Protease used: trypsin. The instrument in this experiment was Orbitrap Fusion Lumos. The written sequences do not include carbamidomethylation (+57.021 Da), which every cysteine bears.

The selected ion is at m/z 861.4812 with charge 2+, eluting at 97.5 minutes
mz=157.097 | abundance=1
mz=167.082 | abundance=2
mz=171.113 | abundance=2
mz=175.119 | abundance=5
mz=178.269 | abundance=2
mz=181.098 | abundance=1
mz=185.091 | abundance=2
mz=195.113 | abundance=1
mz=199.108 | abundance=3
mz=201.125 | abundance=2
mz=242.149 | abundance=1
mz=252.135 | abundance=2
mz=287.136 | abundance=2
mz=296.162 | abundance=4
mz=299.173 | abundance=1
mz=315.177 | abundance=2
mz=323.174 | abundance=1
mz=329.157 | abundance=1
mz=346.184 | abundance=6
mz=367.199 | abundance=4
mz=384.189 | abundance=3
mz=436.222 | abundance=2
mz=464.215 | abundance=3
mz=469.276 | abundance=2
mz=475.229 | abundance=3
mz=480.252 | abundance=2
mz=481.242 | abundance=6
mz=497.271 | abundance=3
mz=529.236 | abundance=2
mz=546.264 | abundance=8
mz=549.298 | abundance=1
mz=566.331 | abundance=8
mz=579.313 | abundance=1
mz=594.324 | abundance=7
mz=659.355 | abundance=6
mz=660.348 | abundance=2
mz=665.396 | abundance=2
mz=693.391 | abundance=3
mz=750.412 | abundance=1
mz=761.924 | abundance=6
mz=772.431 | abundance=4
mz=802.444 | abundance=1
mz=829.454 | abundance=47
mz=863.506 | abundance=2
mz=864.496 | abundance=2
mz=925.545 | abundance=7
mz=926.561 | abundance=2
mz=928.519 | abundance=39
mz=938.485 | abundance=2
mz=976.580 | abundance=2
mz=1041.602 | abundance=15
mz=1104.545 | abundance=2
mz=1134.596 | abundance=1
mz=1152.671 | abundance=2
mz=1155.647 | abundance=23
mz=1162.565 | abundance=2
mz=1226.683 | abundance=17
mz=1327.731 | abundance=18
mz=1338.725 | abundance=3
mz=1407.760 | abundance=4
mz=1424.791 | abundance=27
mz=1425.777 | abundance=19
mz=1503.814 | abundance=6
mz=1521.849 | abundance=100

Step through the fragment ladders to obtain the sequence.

With m/z 861.4812 and charge 2+, the precursor has a neutral mass of 1720.948 Da.

In the y series, reading runs from the C-terminus and begins at water plus a proton (19.018):
y1 175.119: +156.101 = R
y3 346.184: +171.065 = possibly G + N (order not shown)
y4 475.229: +129.045 = E
y5 546.264: +71.035 = A
y6 659.355: +113.091 = L/I
y7 772.431: +113.076 = L/I
y8 829.454: +57.023 = G
y9 928.519: +99.065 = V
y10 1041.602: +113.083 = L/I
y11 1155.647: +114.045 = N
y12 1226.683: +71.036 = A
y13 1327.731: +101.048 = T
y14 1424.791: +97.060 = P
y15 1521.849: +97.058 = P
The whole peptide (MH+) lies 200.11 above the last y ion, matching possibly L/I + S, or T + V (order not shown)

These steps get as far as [200.11]PPTANLVGLLAE[171.065]R, leaving the gaps open. I and L are not distinguished.

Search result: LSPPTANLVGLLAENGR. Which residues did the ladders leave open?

LS weighs 200.116, for the gap of 200.11.
NG weighs 171.064, for the gap of 171.065.
Whole peptide: calculated 1720.947 Da, measured 1720.948.

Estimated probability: 0.99
Fragment annotation: 175.119 y1 | 346.184 y3 | 475.229 y4 | 546.264 y5 | 659.355 y6 | 772.431 y7 | 829.454 y8 | 928.519 y9 | 1041.602 y10 | 1155.647 y11 | 1226.683 y12 | 1327.731 y13 | 1424.791 y14 | 1521.849 y15 | 201.125 b2 | 329.157 y3-NH3 | 529.236 y5-NH3 | 1407.760 y14-NH3 | 1503.814 y15-H2O | 549.298 b6-H2O | 157.097 internal VG | 167.082 internal SP-H2O | 171.113 internal GL | 181.098 internal PT-H2O | 185.091 internal SP | 195.113 internal PP | 199.108 internal PT | 287.136 internal TAN | 296.162 internal PPT | 299.173 internal ANL | 367.199 internal PPTA | 384.189 internal PTAN | 481.242 internal PPTAN | 497.271 internal PTANL | 594.324 internal PPTANL